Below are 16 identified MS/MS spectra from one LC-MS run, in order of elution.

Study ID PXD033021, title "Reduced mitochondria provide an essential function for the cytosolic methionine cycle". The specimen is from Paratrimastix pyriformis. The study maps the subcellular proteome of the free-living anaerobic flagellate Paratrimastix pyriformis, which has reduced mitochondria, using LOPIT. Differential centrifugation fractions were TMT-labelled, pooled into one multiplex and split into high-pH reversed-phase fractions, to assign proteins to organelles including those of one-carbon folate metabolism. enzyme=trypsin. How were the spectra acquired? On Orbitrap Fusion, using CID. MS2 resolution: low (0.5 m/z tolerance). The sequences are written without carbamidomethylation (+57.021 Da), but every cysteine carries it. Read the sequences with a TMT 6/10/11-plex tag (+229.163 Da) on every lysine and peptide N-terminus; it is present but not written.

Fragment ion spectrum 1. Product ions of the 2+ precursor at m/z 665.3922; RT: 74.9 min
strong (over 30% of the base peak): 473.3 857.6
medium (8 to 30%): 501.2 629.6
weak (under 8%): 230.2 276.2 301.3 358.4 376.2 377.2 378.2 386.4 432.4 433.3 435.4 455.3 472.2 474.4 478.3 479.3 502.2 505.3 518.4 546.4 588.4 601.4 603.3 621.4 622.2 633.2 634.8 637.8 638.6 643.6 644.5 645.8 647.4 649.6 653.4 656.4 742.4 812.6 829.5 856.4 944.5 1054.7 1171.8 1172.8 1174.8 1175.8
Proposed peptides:
* GVN[Deamidated]QLDPK [almost certain, 99%]
Mass error: -0.5 ppm | Backbone bonds with an ion: 5 of 7 | From protein: Multisubstrate pseudouridine synthase 7 (PAPYR_1242, A0ABQ8USG0)
What each peak is: y1 at 376.2 | y5 at 829.5 | b3 at 501.2 | b4 at 629.6 | b5 at 742.4 | b6 at 857.6 | y5-NH3 at 812.6 | a4 at 601.4 | y2 or a3 at 473.3 | precursor-H2O++ at 656.4 | b3 isotope at 502.2

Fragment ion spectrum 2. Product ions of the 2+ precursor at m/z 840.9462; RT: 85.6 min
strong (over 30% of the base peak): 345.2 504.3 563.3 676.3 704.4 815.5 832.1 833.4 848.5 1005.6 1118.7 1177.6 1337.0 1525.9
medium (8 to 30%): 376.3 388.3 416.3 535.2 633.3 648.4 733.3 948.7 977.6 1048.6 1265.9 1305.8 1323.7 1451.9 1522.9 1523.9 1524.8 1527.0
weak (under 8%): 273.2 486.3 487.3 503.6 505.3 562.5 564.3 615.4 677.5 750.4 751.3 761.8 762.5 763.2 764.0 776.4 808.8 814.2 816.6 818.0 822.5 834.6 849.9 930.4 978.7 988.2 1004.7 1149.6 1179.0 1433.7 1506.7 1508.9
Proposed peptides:
* DAFIGDEAQ[Deamidated]QK [almost certain, 99%]
Mass error: +0.4 ppm | Backbone bonds with an ion: 10 of 10 | From protein: Actin 2 (PAPYR_5869, A0ABQ8UGT6)
What each peak is: y1 at 376.3 | y2 at 504.3 | y3 at 633.3 | y4 at 704.4 | y5 at 833.4 | y6 at 948.7 | y7 at 1005.6 | y7++ at 503.6 | y8 at 1118.7 | y9 at 1265.9 | y10 at 1337.0 | b1 at 345.2 | b2 at 416.3 | b3 at 563.3 | b4 at 676.3 | b5 at 733.3 | b6 at 848.5 | b7 at 977.6 | b8 at 1048.6 | b9 at 1177.6 | b10 at 1305.8 | y2-H2O at 486.3 | y2-NH3 at 487.3 | y3-H2O at 615.4 | y6-H2O at 930.4 | a2 at 388.3 | a3 at 535.2 | a4 at 648.4 | a9 at 1149.6 | precursor-H2O++ at 832.1 | y2 isotope at 505.3 | b3 isotope at 564.3 | b7 isotope at 978.7

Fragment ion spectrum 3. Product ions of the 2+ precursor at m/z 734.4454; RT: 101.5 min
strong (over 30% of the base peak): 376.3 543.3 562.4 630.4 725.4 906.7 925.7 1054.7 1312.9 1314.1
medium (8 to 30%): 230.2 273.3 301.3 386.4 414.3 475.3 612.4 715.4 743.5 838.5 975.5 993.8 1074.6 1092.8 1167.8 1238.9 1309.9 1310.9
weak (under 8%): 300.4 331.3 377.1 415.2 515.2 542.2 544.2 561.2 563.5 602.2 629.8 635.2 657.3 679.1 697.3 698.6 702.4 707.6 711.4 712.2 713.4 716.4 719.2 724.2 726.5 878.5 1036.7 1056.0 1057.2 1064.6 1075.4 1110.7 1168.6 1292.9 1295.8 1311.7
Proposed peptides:
* AIQ[Deamidated]SLYSVK [almost certain, 99%]
Mass error: +0.8 ppm | Backbone bonds with an ion: 8 of 8 | From protein: 60S ribosomal protein L25 (PAPYR_9730, A0ABQ8UET1)
What each peak is: y1 at 376.3 | y2 at 475.3 | y3 at 562.4 | y5 at 838.5 | y6 at 925.7 | y7 at 1054.7 | y8 at 1167.8 | b1 at 301.3 | b2 at 414.3 | b3 at 543.3 | b4 at 630.4 | b5 at 743.5 | b6 at 906.7 | b7 at 993.8 | b8 at 1092.8 | y4-H2O at 707.6 | y7-H2O at 1036.7 | b4-H2O at 612.4 | b7-H2O at 975.5 | b8-H2O at 1074.6 | a1 at 273.3 | a2 at 386.4 | a3 at 515.2 | a5 at 715.4 | a6 at 878.5 | a8 at 1064.6 | y1 isotope at 377.1 | b2 isotope at 415.2 | b3 isotope at 544.2 | y3 isotope at 563.5 | y8 isotope at 1168.6

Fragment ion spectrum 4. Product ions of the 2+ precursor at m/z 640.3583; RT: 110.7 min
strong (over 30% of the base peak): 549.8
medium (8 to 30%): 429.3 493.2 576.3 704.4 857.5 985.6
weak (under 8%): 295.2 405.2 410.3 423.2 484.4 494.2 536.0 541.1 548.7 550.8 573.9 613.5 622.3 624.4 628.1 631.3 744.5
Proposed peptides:
* GSTTPALQIY [highly likely, 90%]
Mass error: -0.2 ppm | Backbone bonds with an ion: 4 of 9 | From protein: Ribosomal protein L1 (PAPYR_10299, A0ABQ8UA40) | Termini: one end was not made by the enzyme
What each peak is: y2 at 295.2 | y3 at 423.2 | y6 at 704.4 | b4 at 576.3 | b6 at 744.5 | b7 at 857.5 | b8 at 985.6 | y3-H2O at 405.2 | precursor-H2O++ at 631.3

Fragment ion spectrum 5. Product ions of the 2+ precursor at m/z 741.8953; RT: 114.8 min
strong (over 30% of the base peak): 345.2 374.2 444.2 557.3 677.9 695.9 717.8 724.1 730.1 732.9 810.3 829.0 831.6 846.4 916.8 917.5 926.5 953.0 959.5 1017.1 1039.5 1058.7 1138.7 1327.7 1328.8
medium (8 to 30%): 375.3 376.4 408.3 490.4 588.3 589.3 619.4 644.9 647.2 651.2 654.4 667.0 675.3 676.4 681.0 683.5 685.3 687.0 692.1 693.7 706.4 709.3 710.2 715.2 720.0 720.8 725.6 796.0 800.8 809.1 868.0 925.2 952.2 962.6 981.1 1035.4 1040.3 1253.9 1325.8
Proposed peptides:
* DVICQ[Deamidated]IVYSR [almost certain, 99%]
Mass error: +0.6 ppm | Backbone bonds with an ion: 6 of 9 | From protein: 60S ribosomal protein L5 (PAPYR_5505, A0ABQ8UHN3)
What each peak is: y7 at 926.5 | y8 at 1039.5 | y9 at 1138.7 | b1 at 345.2 | b2 at 444.2 | b3 at 557.3 | b5 at 846.4 | b6 at 959.5 | b7 at 1058.7 | y3-NH3 at 408.3 | y5-H2O at 619.4 | precursor-H2O++ at 732.9 | y8 isotope at 1040.3

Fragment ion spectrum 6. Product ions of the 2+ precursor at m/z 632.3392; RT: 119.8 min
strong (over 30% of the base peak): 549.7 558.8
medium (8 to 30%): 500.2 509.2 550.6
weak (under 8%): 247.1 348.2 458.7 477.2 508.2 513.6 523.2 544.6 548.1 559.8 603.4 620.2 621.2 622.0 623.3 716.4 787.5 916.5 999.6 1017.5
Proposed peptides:
* EMIIAETVE [highly likely, 90%]
Mass error: +0.6 ppm | Backbone bonds with an ion: 5 of 8 | From protein: Pyruvate, phosphate dikinase (PPDK, A0SNX6) | Termini: one end was not made by the enzyme
What each peak is: y2 at 247.1 | y3 at 348.2 | b3 at 603.4 | b4 at 716.4 | b5 at 787.5 | b6 at 916.5 | b7 at 1017.5 | b7-H2O at 999.6 | precursor-H2O++ at 623.3

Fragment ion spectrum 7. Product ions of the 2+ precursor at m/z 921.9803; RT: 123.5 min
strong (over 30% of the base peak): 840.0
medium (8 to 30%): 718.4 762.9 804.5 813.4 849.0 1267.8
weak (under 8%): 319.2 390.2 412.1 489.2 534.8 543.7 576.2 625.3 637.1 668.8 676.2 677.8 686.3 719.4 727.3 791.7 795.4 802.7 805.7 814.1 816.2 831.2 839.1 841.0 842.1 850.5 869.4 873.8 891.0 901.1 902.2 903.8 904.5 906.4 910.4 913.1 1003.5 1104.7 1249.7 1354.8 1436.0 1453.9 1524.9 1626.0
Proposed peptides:
* ELTIDTTTYSVATAQ [almost certain, 99%]
Mass error: -0.0 ppm | Backbone bonds with an ion: 7 of 14 | From protein: Tenascin (PAPYR_951, A0ABQ8UT77) | Termini: one end was not made by the enzyme
What each peak is: y3 at 319.2 | y4 at 390.2 | y6 at 576.2 | y8 at 840.0 | b7 at 1003.5 | b8 at 1104.7 | b9 at 1267.8 | b10 at 1354.8 | b11 at 1453.9 | b12 at 1524.9 | b13 at 1626.0 | b9-H2O at 1249.7 | b11-H2O at 1436.0 | precursor-H2O++ at 913.1 | y8 isotope at 841.0

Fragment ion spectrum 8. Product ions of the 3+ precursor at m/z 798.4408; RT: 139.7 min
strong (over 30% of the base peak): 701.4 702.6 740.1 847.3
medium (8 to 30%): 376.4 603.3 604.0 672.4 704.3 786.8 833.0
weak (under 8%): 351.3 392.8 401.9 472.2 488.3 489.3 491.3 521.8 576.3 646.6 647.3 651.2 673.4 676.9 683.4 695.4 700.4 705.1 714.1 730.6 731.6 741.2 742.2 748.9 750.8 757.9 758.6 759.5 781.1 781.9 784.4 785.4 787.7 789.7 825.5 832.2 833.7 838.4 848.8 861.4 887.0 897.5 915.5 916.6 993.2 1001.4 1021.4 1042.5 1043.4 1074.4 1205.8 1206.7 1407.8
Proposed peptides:
* EITVCPLYSDALTPLDK [almost certain, 99%]
Mass error: +1.7 ppm | Backbone bonds with an ion: 8 of 16 | From protein: HECT E3 ubiquitin ligase (PAPYR_11101, A0ABQ8U8Q8) | Termini: one end was not made by the enzyme
What each peak is: y1 at 376.4 | y2 at 491.3 | y4 at 701.4 | y6 at 915.5 | y13++ at 861.4 | b4 at 672.4 | b7 at 1042.5 | b8 at 1205.8 | b8++ at 603.3 | b10 at 1407.8 | b10++ at 704.3 | b11++ at 740.1 | b13++ at 847.3 | y4-H2O at 683.4 | b4 isotope at 673.4 | y4 isotope at 702.6 | y6 isotope at 916.6 | b7 isotope at 1043.4 | b8 isotope at 1206.7

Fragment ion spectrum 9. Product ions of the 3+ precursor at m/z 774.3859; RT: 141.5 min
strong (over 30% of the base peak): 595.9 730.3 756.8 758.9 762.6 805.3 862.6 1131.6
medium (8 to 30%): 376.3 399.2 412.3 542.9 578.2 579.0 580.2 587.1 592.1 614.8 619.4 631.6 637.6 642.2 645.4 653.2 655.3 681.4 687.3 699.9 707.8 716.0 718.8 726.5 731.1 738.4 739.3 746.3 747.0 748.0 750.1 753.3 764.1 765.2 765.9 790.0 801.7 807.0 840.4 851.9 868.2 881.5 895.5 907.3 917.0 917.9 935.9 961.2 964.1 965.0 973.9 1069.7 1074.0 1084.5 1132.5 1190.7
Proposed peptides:
* PLAMYGPGDPWQCPSFIR [highly likely, 90%]
Mass error: +1.0 ppm | Backbone bonds with an ion: 8 of 17 | From protein: 3-beta hydroxysteroid dehydrogenase (PAPYR_2135, A0ABQ8UQW1)
What each peak is: y5 at 619.4 | y7 at 907.3 | y9 at 1190.7 | y9++ at 595.9 | y12++ at 730.3 | y13++ at 758.9 | y14++ at 840.4 | b5 at 805.3 | b6 at 862.6 | b9 at 1131.6 | b10++ at 614.8 | b13++ at 851.9 | b17++ at 1074.0 | a2 at 412.3 | b9 isotope at 1132.5

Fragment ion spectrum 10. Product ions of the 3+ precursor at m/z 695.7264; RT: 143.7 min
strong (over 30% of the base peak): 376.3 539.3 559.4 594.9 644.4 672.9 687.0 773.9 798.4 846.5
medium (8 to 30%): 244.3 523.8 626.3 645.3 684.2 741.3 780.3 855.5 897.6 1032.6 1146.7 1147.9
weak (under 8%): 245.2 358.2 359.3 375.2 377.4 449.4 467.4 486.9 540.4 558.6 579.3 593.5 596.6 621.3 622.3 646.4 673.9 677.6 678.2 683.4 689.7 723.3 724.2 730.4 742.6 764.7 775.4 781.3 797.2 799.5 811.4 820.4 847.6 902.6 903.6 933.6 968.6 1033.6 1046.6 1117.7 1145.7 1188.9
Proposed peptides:
* YVQ[Deamidated]QALLAAVGDSYK [highly likely, 85%]
* YVQQ[Deamidated]ALLAAVGDSYK [less likely, 10%]
Mass error: +0.7 ppm | Backbone bonds with an ion: 11 of 14 | From protein: Ankyrin repeat protein (PAPYR_10338, A0ABQ8U654)
What each peak is, taking the likeliest candidate: y1 at 376.3 | y2 at 539.3 | y3 at 626.3 | y4 at 741.3 | y5 at 798.4 | y6 at 897.6 | y6++ at 449.4 | y7 at 968.6 | b3 at 621.3 | b5 at 820.4 | b6 at 933.6 | b7 at 1046.6 | b7++ at 523.8 | b8 at 1117.7 | b8++ at 559.4 | b9++ at 594.9 | b10++ at 644.4 | b11++ at 672.9 | b12++ at 730.4 | b13++ at 773.9 | b14++ at 855.5 | b14-H2O++ at 846.5 | y1 isotope at 377.4 | y2 isotope at 540.4 | y5 isotope at 799.5

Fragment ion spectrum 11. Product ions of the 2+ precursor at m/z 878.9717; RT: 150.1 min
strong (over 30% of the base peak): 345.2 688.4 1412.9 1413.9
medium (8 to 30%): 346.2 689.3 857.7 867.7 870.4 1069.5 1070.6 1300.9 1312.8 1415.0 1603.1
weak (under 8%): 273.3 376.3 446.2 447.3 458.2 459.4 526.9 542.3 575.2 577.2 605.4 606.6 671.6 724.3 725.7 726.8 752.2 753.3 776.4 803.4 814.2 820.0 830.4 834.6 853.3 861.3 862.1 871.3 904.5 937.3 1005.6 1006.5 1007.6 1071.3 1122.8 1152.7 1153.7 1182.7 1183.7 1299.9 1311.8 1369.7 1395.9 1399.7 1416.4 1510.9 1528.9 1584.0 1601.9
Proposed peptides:
* N[Deamidated]LFFTTDLESAIR [almost certain, 99%]
Mass error: +2.4 ppm | Backbone bonds with an ion: 9 of 12 | From protein: UDP-glucose 6-dehydrogenase (PAPYR_8989, A0ABQ8U9G9)
What each peak is: y4 at 446.2 | y5 at 575.2 | y6 at 688.4 | y7 at 803.4 | y8 at 904.5 | y9 at 1005.6 | y10 at 1152.7 | y12 at 1412.9 | b1 at 345.2 | b2 at 458.2 | b3 at 605.4 | b5 at 853.3 | b7 at 1069.5 | b8 at 1182.7 | y4 isotope at 447.3 | y6 isotope at 689.3 | y9 isotope at 1006.5 | b8 isotope at 1183.7

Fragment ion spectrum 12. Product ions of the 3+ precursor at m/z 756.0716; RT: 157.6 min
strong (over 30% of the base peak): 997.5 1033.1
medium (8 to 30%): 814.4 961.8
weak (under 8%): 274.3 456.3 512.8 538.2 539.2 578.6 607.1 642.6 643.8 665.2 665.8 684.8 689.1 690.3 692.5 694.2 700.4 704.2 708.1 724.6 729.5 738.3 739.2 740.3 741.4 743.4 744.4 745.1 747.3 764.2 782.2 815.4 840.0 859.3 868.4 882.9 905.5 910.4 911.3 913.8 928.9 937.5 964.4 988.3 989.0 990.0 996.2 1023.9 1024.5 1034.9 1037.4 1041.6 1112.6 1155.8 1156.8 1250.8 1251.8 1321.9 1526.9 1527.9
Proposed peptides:
* ELSLAAPLMGADQPANLAAPS [highly likely, 90%]
Mass error: +2.3 ppm | Backbone bonds with an ion: 7 of 20 | From protein: Cell adhesion protein byn-1 (PAPYR_10882, A0ABQ8U7N8) | Termini: one end was not made by the enzyme
What each peak is: y8 at 740.3 | y9 at 868.4 | b5 at 743.4 | b6 at 814.4 | b8 at 1024.5 | b13 at 1526.9 | b17++ at 961.8 | b18++ at 997.5 | y11-NH3 at 1037.4 | b6 isotope at 815.4 | b13 isotope at 1527.9

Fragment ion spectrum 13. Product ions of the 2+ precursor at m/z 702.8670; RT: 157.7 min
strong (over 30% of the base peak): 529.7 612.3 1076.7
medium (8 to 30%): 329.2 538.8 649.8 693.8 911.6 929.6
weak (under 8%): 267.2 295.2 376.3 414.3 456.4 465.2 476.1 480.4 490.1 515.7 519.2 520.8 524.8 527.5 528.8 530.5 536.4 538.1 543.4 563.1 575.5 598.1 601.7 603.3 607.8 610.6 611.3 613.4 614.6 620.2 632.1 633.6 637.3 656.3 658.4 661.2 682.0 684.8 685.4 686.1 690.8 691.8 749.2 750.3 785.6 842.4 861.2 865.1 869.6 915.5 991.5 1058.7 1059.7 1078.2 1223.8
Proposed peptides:
* ALLEEGSFFY [almost certain, 99%]
Mass error: +1.3 ppm | Backbone bonds with an ion: 7 of 9 | From protein: Phosphatidylinositol phosphate kinase (PAPYR_7422, A0ABQ8UEF2) | Termini: one end was not made by the enzyme
What each peak is: y2 at 329.2 | y3 at 476.1 | b3 at 527.5 | b4 at 656.3 | b5 at 785.6 | b6 at 842.4 | b7 at 929.6 | b8 at 1076.7 | b9 at 1223.8 | b7-H2O at 911.6 | b8-H2O at 1058.7 | precursor-H2O++ at 693.8

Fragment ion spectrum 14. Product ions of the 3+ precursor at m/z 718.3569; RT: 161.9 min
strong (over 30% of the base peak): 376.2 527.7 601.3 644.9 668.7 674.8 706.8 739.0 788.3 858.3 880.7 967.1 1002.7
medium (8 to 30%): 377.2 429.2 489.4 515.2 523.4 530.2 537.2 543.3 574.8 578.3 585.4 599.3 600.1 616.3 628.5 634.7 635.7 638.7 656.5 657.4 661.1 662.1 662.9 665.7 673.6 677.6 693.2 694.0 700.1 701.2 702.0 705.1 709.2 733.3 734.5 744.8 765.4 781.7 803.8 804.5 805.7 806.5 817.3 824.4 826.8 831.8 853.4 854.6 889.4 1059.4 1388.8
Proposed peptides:
* GDDVPAAQAFFAGVSAQAAM [highly likely, 90%]
Mass error: +1.2 ppm | Backbone bonds with an ion: 9 of 19 | From protein: Acetyl-CoA synthetase (PAPYR_6378, A0ABQ8UIG0) | Termini: one end was not made by the enzyme
What each peak is: y6 at 578.3 | y8 at 734.5 | b4 at 616.3 | b10++ at 601.3 | b11++ at 674.8 | b13++ at 739.0 | b14++ at 788.3 | b15++ at 831.8 | b18++ at 967.1 | b19++ at 1002.7 | b16-H2O++ at 858.3

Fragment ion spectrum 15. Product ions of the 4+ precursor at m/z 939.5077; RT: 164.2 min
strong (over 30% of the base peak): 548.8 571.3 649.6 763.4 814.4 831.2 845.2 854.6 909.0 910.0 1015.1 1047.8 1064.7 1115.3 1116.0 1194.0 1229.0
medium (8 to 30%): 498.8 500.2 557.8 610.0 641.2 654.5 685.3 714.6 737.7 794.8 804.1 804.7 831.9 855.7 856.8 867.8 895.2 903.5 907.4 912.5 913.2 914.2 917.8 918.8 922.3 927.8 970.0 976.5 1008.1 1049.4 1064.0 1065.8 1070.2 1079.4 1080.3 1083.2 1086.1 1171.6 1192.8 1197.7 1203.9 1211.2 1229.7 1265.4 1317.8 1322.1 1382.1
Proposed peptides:
* EVIPFDSPLAAGVTVVIRPNSPTGDFMTLPEVR isolated at M+1 [highly likely, 90%]
Backbone bonds with an ion: 11 of 32 | From protein: Histidinol-phosphate aminotransferase (PAPYR_5272, A0ABQ8UK18)
What each peak is: y4 at 500.2 | y7 at 845.2 | y11 at 1265.4 | y16++ at 909.0 | y18++ at 1015.1 | y19++ at 1064.7 | y20++ at 1115.3 | y23++ at 1229.0 | b3 at 571.3 | b18++ at 1047.8 | b25++ at 1382.1 | b6-H2O at 912.5 | b16++ or y26+++ at 913.2

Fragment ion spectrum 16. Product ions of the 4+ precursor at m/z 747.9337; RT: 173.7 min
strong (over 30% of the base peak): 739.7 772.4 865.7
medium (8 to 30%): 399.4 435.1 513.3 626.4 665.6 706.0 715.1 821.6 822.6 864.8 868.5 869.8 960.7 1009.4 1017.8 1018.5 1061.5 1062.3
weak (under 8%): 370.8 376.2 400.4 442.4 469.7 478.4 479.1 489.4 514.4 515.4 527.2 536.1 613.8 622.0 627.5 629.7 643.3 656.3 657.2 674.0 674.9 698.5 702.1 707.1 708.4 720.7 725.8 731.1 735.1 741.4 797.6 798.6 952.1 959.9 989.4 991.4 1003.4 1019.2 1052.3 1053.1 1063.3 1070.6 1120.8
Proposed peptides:
* VLALNGASDW[Trp->Kynurenin]SVPTALVAPLHELLLR [highly likely, 90%]
Mass error: +1.5 ppm | Backbone bonds with an ion: 11 of 25 | From protein: Uncharacterized protein (PAPYR_6508, A0ABQ8UHC5)
What each peak is: y5 at 643.3 | y9 at 1061.5 | y15++ at 821.6 | y16++ at 864.8 | y18++ at 1017.8 | b2 at 442.4 | b3 at 513.3 | b4 at 626.4 | b6++ at 399.4 | b7 at 868.5 | b9 at 1070.6 | b13++ or y14++ at 772.4 | b4 isotope at 627.5 | y9 isotope at 1062.3